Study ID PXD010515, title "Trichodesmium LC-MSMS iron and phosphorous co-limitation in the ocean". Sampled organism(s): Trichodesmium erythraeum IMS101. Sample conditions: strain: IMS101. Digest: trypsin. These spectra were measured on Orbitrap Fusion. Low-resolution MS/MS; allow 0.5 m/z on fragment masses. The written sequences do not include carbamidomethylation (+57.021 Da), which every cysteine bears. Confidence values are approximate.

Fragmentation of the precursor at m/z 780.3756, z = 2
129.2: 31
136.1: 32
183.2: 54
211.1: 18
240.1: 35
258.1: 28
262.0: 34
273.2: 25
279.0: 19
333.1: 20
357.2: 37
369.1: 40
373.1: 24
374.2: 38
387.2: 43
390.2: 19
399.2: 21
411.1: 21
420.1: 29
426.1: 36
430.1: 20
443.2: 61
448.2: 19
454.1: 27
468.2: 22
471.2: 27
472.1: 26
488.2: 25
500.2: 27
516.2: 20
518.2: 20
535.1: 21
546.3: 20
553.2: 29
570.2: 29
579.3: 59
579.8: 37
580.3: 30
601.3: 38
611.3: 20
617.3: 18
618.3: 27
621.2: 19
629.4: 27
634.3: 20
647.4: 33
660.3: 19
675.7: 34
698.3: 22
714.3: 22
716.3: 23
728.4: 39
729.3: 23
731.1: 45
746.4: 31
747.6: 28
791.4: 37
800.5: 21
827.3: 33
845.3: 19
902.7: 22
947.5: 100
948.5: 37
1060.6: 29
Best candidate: EKELFVVSGQM(+15.99)NY - 0.99
Modifications: oxidation on M11; Formula: C69H106N16O23S; Calculated monoisotopic mass: 1558.7337 Da; Mass error: +1.9 ppm; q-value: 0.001; Source protein: Peptidase S1 and S6, chymotrypsin/Hap (Tery_3517, Q10YR7); Species: Trichodesmium erythraeum; Neutral mass: 1558.737 Da
Matched peaks:
imm Y: 136.1
b2-18: 240.1
b2: 258.1
b3-18: 369.1
b3: 387.2
y3: 443.2
b4: 500.2
y4-18: 553.2
b5-18: 629.4
b5: 647.4
y6-17: 698.3
b6-18: 728.4
b6-18 M+1: 729.3
b6: 746.4
b7: 845.3
y9: 1060.6